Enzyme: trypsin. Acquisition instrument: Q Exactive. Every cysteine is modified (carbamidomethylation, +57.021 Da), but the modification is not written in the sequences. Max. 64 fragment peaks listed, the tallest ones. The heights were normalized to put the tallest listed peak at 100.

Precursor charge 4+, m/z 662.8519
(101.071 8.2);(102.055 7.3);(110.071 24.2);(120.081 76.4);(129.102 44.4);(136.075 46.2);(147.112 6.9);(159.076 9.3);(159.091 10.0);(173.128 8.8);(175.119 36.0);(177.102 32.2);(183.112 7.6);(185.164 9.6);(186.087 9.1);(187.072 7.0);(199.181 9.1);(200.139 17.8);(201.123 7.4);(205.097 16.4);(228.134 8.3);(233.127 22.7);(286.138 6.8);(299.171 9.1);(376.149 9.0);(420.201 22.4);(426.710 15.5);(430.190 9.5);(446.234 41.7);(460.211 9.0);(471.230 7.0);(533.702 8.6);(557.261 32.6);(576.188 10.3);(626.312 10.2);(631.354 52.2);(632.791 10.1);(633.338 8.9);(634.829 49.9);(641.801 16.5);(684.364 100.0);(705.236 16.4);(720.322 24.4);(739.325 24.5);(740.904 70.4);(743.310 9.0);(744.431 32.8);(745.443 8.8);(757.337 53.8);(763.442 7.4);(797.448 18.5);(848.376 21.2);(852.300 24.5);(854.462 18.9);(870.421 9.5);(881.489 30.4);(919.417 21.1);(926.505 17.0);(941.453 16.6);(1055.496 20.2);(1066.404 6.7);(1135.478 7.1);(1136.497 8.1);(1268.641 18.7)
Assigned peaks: 175.12 (y1+ +R), 446.23 (y4+ +PSS), 631.35 (y6+ +GK), 744.43 (y7+ +L), 881.49 (y8+ +H), 1268.64 (y11+ +CNL), 634.83 (y11++), 684.36 (y12++ +V), 740.90 (y13++ +I), 797.45 (y14++ +L), 854.46 (y15++ +N), 187.07 (b2+ +DA), 430.19 (b4+ +KD), 757.34 (b7+ +PET), 870.42 (b8+ +L), 941.45 (b9+ +A), 471.23 (b9++), 1055.50 (b10+ +N), 626.31 (y11-NH3++), 739.33 (b7-H2O+), 426.71 (b8-H2O++), 159.08 (a2+), 186.09 (internal AN), 200.14 (internal AK), 228.13 (internal NL), 299.17 (internal LAN), 102.06 (Imm-E), 110.07 (Imm-H)
Plausible peptides:
1) DAKDPETLANLIVCNLHLGKPSSR, probability 0.99
Modified residues: only the fixed ones; Formula: C113H190N34O37S; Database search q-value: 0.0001; Observed mass: 2647.378 Da; Stretches of unproven order: D1-A2, K3-D4, P5-T7, C14-L16, G19-K20, P21-S23